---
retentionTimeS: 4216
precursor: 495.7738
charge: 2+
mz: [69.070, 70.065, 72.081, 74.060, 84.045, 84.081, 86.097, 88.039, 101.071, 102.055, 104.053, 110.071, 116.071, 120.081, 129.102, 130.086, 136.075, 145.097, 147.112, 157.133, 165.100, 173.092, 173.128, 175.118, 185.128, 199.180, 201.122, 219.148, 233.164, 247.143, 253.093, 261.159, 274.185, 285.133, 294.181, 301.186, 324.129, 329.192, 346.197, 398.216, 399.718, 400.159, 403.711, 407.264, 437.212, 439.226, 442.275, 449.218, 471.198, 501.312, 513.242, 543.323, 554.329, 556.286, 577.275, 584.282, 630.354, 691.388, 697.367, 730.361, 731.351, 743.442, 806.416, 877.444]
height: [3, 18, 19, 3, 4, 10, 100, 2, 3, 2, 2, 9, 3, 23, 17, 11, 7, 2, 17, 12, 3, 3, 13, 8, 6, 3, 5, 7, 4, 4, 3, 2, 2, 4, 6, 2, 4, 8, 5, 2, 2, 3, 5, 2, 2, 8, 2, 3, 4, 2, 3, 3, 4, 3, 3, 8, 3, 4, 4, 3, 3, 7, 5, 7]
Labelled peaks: 84.081 [immonium K-NH3], 86.097 [immonium L/I], 88.039 [immonium D], 110.071 [immonium H], 120.081 [immonium F], 129.102 [y1-H2O], 130.086 [y1-NH3], 147.112 [y1], 157.133 [a2], 185.128 [b2], 233.164 [internal FL-CO], 253.093 [internal DH], 261.159 [internal FL], 285.133 [internal HF], 294.181 [y2], 324.129 [internal ADH], 346.197 [y5(2+)], 398.216 [internal HFL], 400.159 [internal DHF], 403.711 [y6(2+)], 407.264 [y3], 437.212 [b4], 439.226 [y7(2+)], 471.198 [internal ADHF], 513.242 [internal DHFL], 554.329 [y4], 556.286 [a5], 584.282 [b5], 691.388 [y5], 697.367 [b6], 806.416 [y6], 877.444 [y7]
Call: IADHFLFK
Match probability: 0.99
Chemical formula: C49H71N11O11
Monoisotopic mass: 989.5335 Da
Matched intensity: 66%
Bonds covered: 7 of 7
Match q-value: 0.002
Measured neutral mass: 989.533 Da
Residues whose order the peaks leave open: none

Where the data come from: The digest was prepared with trypsin. For these measurements the instrument was Q Exactive HF-X and fragmentation was done by HCD.